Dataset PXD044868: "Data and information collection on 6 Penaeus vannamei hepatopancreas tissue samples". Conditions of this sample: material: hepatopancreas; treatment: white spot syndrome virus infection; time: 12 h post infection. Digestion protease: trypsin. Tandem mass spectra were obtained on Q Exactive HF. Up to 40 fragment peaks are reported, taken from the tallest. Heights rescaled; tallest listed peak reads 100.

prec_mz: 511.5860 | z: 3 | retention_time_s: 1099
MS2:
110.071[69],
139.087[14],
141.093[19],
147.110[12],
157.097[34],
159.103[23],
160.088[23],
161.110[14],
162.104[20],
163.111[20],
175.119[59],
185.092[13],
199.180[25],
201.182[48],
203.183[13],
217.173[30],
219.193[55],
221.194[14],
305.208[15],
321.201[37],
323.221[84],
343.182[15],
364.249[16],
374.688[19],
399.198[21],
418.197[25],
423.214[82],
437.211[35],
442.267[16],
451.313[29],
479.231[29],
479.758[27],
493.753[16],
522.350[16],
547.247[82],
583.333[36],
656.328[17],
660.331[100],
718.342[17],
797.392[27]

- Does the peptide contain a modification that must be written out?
  Yes, an iTRAQ 8-plex tag on the N-terminus and carbamidomethylation on C4.

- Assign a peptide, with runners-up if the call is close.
  * [iTRAQ8plex]-PSSC[Carbamidomethyl]HLENER (prob. 0.99)

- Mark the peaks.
  175.119 is y1 +R, 418.197 is y3 +NE, 547.247 is y4 +E, 660.331 is y5 +L, 797.392 is y6 +H, 399.198 is y6++, 437.211 is b5++, 493.753 is b6++ +L, 718.342 is b4-H2O, 110.071 is Imm-H